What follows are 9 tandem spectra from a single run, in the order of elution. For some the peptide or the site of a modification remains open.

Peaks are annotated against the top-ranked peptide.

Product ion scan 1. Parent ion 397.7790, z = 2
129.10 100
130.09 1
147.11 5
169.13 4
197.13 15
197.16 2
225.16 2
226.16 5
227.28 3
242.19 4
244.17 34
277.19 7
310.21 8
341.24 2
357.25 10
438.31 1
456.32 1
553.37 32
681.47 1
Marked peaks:
- y1 +K, 147.11
- y2 +P, 244.17
- y3 +L, 357.25
- y4 +V, 456.32
- y5 +P, 553.37
- y5(2+), 277.19
- y6 +K, 681.47
- y6(2+), 341.24
- b2 +LK, 242.19
- b4 +PV, 438.31
- y1-H2O, 129.10
- y1-NH3, 130.09
- y2-H2O, 226.16
- b2-NH3, 225.16
- int. PV-CO, 169.13
- int. PV, 197.13
- int. PVL, 310.21
Assignment: LKPVLPK
Certainty: 0.99

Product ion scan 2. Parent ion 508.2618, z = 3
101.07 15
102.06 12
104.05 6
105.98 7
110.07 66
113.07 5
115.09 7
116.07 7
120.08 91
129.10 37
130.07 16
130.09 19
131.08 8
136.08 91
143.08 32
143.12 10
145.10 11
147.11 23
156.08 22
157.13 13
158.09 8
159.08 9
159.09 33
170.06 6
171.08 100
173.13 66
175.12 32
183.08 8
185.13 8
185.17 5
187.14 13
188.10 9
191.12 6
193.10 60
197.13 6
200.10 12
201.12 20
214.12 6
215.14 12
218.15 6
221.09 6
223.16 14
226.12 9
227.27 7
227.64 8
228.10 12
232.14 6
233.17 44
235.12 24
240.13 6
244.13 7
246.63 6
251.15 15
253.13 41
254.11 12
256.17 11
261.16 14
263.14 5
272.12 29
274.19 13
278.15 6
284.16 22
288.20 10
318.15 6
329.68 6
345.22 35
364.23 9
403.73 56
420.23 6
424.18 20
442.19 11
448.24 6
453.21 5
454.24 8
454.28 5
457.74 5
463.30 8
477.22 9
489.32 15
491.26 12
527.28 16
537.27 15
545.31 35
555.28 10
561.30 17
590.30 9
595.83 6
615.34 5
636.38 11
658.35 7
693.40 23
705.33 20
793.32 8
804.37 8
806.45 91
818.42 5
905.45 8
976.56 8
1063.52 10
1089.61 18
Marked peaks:
- y1 +H, 156.08
- y2 +P, 253.13
- y4 +SH, 477.22
- y5 +L, 590.30
- y6 +D, 705.33
- y7 +L, 818.42
- y8 +S, 905.45
- y10 +GT, 1063.52
- b2 +LF, 261.16
- y2-H2O, 235.12
- a2, 233.17
- imm(Q), 101.07
- imm(H), 110.07
- imm(F), 120.08
Assignment: LFAQGTSLDLSHPH
Certainty: 0.98

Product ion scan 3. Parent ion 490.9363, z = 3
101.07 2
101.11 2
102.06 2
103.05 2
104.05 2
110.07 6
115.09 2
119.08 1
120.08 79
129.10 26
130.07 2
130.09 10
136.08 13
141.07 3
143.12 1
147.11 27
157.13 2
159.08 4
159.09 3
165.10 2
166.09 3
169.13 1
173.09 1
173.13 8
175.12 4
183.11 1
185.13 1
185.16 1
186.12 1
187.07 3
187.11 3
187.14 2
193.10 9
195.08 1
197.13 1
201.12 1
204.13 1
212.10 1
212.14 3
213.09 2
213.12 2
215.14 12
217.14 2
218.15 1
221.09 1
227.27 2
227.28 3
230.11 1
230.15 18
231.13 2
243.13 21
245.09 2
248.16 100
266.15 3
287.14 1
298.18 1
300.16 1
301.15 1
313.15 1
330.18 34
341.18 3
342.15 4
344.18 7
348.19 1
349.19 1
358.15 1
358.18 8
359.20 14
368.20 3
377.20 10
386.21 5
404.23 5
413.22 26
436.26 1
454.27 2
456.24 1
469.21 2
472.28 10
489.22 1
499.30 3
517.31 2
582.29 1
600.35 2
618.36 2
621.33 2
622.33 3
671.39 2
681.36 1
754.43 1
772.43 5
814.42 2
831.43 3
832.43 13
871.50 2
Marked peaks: no ion series assigned
Assignment: unknown

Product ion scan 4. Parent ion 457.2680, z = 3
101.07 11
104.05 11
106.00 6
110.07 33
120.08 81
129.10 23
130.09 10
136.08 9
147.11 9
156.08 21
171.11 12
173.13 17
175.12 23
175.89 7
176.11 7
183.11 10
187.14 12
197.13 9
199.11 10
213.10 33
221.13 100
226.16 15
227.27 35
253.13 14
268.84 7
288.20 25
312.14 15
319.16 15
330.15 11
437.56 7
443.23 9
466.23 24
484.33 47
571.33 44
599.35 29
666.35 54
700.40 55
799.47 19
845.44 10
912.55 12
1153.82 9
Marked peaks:
- y1 +R, 175.12
- y2 +L, 288.20
- y4 +LT[-18.0106], 484.33
- y5 +D, 599.35
- y6 +T, 700.40
- y7 +V, 799.47
- y8 +L, 912.55
- b2 +KP, 226.16
- b5 +TML, 571.33
- int. PTM-H2O, 312.14
- int. PTM, 330.15
- int. PTML, 443.23
- imm(M), 104.05
Assignment: KPTMLVTDLT[-18.0106]LR
Certainty: 0.85
Close rivals: none of these (prob. 0.15)

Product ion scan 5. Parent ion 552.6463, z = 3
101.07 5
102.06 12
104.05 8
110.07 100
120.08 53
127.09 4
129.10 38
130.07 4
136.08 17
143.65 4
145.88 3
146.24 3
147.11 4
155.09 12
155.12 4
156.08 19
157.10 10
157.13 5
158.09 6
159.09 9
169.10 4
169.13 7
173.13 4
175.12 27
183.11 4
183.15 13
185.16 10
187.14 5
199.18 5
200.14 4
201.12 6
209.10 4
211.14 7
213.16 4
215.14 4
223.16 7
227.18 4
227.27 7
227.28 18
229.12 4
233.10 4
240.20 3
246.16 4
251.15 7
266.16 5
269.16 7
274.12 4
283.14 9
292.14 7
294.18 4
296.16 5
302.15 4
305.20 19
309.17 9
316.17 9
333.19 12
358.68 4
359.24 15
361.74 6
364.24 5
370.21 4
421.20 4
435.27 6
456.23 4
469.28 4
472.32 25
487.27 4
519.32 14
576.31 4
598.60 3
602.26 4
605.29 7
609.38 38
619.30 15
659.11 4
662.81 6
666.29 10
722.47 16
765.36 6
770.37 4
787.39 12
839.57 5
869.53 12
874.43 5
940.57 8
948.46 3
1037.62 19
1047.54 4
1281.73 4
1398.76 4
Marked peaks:
- y1 +R, 175.12
- y2 +A, 246.16
- y3 +L, 359.24
- y4 +I, 472.32
- y5 +H, 609.38
- y5(2+), 305.20
- y6 +I, 722.47
- y6(2+), 361.74
- y7 +F, 869.53
- y7(2+), 435.27
- y8 +A, 940.57
- y9 +P, 1037.62
- y9(2+), 519.32
- b2 +[+43.0058]-HK, 309.17
- b3 +F, 456.23
- b4 +Y, 619.30
- b5(2+) +P, 358.68
- b6 +A, 787.39
- b8 +FI, 1047.54
- y1-NH3, 158.09
- b2-NH3, 292.14
- b6-NH3, 770.37
- int. PA, 169.10
- int. IL-CO, 199.18
- int. IH-CO, 223.16
- int. IL, 227.18
- int. IH, 251.15
- int. PAF, 316.17
- int. IHI, 364.24
- imm(H), 110.07
- imm(F), 120.08
- imm(Y), 136.08
Assignment: [+43.0058]-HKFYPAFIHILAR
Certainty: 0.80
Close rivals: HK[+43.0058]FYPAFIHILAR (prob. 0.05); none of these (prob. 0.15)
These differ only in where the modification sits.

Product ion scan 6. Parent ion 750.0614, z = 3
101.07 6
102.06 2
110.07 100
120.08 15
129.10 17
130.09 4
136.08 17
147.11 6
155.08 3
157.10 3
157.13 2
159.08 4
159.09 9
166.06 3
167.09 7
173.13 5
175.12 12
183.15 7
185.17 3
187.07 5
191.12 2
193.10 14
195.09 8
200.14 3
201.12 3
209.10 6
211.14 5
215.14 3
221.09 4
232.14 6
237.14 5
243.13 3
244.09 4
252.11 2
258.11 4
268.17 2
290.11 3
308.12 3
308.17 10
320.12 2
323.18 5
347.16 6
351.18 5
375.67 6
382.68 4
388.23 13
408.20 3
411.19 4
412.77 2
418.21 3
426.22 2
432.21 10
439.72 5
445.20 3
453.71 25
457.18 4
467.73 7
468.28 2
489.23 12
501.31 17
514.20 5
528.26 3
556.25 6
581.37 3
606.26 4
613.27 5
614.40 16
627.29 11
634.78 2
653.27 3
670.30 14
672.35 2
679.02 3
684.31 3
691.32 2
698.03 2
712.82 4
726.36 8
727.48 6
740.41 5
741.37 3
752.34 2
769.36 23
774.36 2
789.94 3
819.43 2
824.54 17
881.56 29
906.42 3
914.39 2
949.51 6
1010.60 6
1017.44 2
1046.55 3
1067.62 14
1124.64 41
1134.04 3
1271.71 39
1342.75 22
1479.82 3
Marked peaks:
- y1 +R, 175.12
- y4 +GGV, 388.23
- y5 +I, 501.31
- y6 +I, 614.40
- y7 +I, 727.48
- y8 +P, 824.54
- y8(2+), 412.77
- y9 +G, 881.56
- y10 +E, 1010.60
- y11 +G, 1067.62
- y12 +G, 1124.64
- y13 +F, 1271.71
- y14 +A, 1342.75
- y15(2+) +H, 740.41
- y16(2+) +V, 789.94
- y19(2+) +GFD, 949.51
- y20(3+) +H, 679.02
- y21(2+) +G, 1046.55
- y21(3+), 698.03
- b1 +[+43.0058]-I, 157.10
- b3 +GH, 351.18
- b4 +G, 408.20
- b6 +FD, 670.30
- b7 +V, 769.36
- b8 +H, 906.42
- b8(2+), 453.71
- b9(2+) +A, 489.23
- b13(2+), 684.31
- b14(2+) +G, 712.82
- b15-H2O(2+), 752.34
- a1, 129.10
- a3, 323.18
- a7, 741.37
- int. GP, 155.08
- int. GE-CO, 159.08
- int. GH-CO, 167.09
- int. PI-CO, 183.15
- int. GE, 187.07
- int. GH, 195.09
- int. HA, 209.10
- int. PI, 211.14
- int. VH, 237.14
- int. GGE, 244.09
- int. GHG, 252.11
- int. GPI, 268.17
- int. VHA, 308.17
- int. GFD, 320.12
- int. HGFD, 457.18
- imm(E), 102.06
- imm(H), 110.07
- imm(F), 120.08
Assignment: [+43.0058]-IGHGFDVHAFGGEGPIIIGGVR
Certainty: 0.85
Close rivals: none of these (prob. 0.15)

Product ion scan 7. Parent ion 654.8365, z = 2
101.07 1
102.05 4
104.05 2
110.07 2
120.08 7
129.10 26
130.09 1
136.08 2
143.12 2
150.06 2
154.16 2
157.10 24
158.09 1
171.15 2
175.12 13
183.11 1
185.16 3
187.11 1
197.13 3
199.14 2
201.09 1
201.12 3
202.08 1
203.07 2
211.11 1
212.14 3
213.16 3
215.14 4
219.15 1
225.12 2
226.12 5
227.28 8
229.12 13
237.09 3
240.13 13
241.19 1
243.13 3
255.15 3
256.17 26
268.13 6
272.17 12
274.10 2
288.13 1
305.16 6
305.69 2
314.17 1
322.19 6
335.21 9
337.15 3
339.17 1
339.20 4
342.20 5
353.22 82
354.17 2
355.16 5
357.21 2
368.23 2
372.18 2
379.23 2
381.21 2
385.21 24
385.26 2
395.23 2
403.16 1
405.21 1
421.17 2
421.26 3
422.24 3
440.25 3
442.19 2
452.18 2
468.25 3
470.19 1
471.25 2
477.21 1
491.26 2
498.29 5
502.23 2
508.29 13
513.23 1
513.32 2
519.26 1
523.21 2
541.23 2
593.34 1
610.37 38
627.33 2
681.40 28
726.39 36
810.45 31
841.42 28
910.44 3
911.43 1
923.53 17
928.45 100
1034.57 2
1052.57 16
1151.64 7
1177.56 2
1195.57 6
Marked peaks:
- y1 +R, 175.12
- y2 +F, 322.19
- y3 +V, 421.26
- y4 +S, 508.29
- y6 +AF, 726.39
- y7 +D, 841.42
- y8 +S, 928.45
- y11 +D[-18.0106]GL, 1195.57
- b2 +LD[-18.0106], 211.11
- b3 +G, 268.13
- b4 +L, 381.21
- b5 +S, 468.25
- y1-NH3, 158.09
- y2-NH3, 305.16
- y4-NH3, 491.26
- y8-H2O, 910.44
- y8-NH3, 911.43
- y11-H2O, 1177.56
- a2, 183.11
- a3, 240.13
- a4, 353.22
- a5, 440.25
- int. SDA, 274.10
- int. D[-18.0106]GLS, 355.16
- int. AFSV, 405.21
- int. SDAF, 421.17
- imm(F), 120.08
Assignment: LD[-18.0106]GLSDAFSVFR
Certainty: 0.70
Close rivals: none of these (prob. 0.30)

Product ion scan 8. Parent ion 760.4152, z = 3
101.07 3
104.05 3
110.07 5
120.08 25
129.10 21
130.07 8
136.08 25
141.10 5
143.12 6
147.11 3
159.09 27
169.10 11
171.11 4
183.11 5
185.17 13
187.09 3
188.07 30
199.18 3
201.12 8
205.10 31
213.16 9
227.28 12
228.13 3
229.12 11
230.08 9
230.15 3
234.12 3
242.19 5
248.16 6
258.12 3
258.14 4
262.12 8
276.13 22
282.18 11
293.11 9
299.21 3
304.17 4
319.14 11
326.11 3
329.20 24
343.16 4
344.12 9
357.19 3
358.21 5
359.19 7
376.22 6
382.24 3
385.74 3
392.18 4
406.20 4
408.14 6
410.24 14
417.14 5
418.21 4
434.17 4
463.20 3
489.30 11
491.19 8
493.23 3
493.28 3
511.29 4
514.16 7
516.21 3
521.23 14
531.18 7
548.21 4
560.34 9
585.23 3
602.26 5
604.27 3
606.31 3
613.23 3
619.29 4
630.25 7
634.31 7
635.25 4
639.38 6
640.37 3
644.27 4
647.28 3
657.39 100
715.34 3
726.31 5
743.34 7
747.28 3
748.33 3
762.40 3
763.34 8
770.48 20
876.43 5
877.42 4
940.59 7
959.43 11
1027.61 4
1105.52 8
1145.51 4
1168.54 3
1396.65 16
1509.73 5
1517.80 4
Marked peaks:
- y1 +K, 147.11
- y2 +T, 248.16
- y3 +Q, 376.22
- y4 +L, 489.30
- y5 +A, 560.34
- y6 +P, 657.39
- y6(2+), 329.20
- y7 +I, 770.48
- y7(2+), 385.74
- y9 +GI, 940.59
- y10 +S, 1027.61
- y14, 1517.80
- b2 +LD, 229.12
- b3 +Y, 392.18
- b4 +E, 521.23
- b5 +L, 634.31
- b6 +K, 762.40
- b9 +PMD, 1105.52
- b12 +FSG, 1396.65
- b13 +I, 1509.73
- y1-H2O, 129.10
- y2-H2O, 230.15
- y3-H2O, 358.21
- y3-NH3, 359.19
- y6-H2O, 639.38
- y6-NH3, 640.37
- a2, 201.12
- a4, 493.23
- a5, 606.31
- int. PA-CO, 141.10
- int. GI-CO, 143.12
- int. PA, 169.10
- int. GI, 171.11
- int. LK, 242.19
- int. SGI, 258.14
- int. IPA, 282.18
- int. YE, 293.11
- int. PMD, 344.12
- int. KPM, 357.19
- int. YEL, 406.20
- int. DYE, 408.14
- int. PALQ, 410.24
- int. PALQT, 511.29
- int. PMDFSG, 635.25
- imm(Q), 101.07
- imm(M), 104.05
- imm(F), 120.08
- imm(Y), 136.08
Assignment: LDYELKPMDFSGIIPALQTK
Certainty: 0.90

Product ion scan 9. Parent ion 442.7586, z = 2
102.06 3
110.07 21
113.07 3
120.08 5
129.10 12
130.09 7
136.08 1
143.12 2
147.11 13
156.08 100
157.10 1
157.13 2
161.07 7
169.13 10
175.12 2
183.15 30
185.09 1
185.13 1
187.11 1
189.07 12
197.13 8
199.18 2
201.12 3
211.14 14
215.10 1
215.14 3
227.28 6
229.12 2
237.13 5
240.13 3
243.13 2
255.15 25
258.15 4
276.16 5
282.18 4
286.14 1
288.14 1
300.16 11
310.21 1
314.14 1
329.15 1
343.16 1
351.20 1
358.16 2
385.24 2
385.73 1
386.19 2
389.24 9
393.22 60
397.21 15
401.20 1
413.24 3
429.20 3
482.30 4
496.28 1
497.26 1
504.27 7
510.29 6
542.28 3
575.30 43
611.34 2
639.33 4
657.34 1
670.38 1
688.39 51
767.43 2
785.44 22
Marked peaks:
- y1 +K, 147.11
- y2 +E, 276.16
- y3 +L, 389.24
- y4 +D, 504.27
- y5 +A, 575.30
- y6 +L, 688.39
- y7 +P, 785.44
- y7(2+), 393.22
- b2 +VP, 197.13
- b3 +L, 310.21
- b5 +AD, 496.28
- y1-H2O, 129.10
- y1-NH3, 130.09
- y2-H2O, 258.15
- y6-H2O, 670.38
- y7-H2O, 767.43
- a2, 169.13
- int. LA-CO, 157.13
- int. PL-CO, 183.15
- int. LA, 185.13
- int. DL-CO, 201.12
- int. PL, 211.14
- int. LE-CO, 215.14
- int. DL, 229.12
- int. LE, 243.13
- int. PLA, 282.18
- int. LAD, 300.16
- int. DLE, 358.16
- int. PLAD, 397.21
- int. LADL, 413.24
- int. ADLE, 429.20
- int. PLADL, 510.29
- int. PLADLE, 639.33
- imm(E), 102.06
Assignment: VPLADLEK
Certainty: 0.50
Close rivals: VPIADLEK (prob. 0.50)
The I/L forms fit the peaks equally well.

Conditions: The proteins underwent trypsin digestion. The peptide ions were fragmented by HCD.